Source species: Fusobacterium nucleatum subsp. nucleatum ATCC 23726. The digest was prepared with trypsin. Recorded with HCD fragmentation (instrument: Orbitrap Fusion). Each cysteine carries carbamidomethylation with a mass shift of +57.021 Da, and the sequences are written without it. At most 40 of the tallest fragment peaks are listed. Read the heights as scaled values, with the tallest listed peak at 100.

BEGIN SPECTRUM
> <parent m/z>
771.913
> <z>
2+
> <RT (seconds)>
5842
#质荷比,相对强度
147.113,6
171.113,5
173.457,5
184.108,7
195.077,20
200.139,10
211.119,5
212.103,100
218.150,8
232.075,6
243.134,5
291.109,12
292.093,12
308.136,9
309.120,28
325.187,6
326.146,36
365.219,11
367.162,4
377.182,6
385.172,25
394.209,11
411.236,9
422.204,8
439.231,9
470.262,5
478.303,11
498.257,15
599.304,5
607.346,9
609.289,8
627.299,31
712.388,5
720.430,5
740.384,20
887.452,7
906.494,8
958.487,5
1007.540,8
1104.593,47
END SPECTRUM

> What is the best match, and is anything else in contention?
* NPNIPTGEIEIFAK (very strong)

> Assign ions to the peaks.
* 147.113 = y1
* 218.150 = y2
* 365.219 = y3
* 478.303 = y4
* 607.346 = y5
* 720.430 = y6
* 906.494 = y8
* 1007.540 = y9
* 1104.593 = y10
* 212.103 = b2
* 326.146 = b3
* 439.231 = b4
* 200.139 = y2-H2O
* 195.077 = b2-NH3
* 308.136 = b3-H2O
* 309.120 = b3-NH3
* 422.204 = b4-NH3
* 184.108 = a2
* 411.236 = a4
* 243.134 = internal-EI
* 325.187 = internal-PNI
* 385.172 = internal-PTGE
* 498.257 = internal-PTGEI
* 627.299 = internal-PTGEIE

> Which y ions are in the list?
y1, y2, y3, y4, y5, y6, y8, y9 and y10.